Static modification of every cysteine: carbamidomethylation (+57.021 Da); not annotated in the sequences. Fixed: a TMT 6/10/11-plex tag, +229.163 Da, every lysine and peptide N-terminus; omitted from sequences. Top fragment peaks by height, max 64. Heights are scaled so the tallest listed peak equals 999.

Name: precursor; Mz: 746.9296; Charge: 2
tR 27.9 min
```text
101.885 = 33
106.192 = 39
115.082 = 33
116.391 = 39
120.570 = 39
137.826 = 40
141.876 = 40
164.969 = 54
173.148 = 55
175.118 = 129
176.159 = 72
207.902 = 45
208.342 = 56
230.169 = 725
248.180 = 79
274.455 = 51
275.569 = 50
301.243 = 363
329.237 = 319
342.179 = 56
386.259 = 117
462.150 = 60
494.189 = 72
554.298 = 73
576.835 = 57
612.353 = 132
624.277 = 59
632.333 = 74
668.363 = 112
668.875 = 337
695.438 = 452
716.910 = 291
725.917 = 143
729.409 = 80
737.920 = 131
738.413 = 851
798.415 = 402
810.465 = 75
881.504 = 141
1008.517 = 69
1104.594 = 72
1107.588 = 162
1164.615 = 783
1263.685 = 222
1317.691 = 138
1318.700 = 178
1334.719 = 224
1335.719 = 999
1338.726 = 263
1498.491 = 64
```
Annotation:
175.118  y1
695.438  y3
810.465  y4
881.504  y5
1107.588  y7
554.298  y7++
1164.615  y8
329.237  b1
386.259  b2
612.353  b4
798.415  b6
301.243  a1
737.920  precursor-H2O++
738.413  precursor-NH3++
230.169  intact tag
Putative IDs:
- VGPEADKYR (almost certain)
Molecular formula: C61[13C]8H111N15[15N]2O19
Theoretical neutral mass: 1491.8451 Da
Mass error: -0.3 ppm
Explained intensity: 53%
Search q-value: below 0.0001
Source protein: Fibrinogen C-terminal domain-containing protein (FGG, A0ABI7YZQ5)
Residues: 304-312
Precursor neutral mass: 1491.845 Da

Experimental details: Material from Felis catus was analysed. The sample: material: kidney cortex. The protease here was trypsin. The mass spectrometer used for acquisition was Orbitrap Fusion Lumos.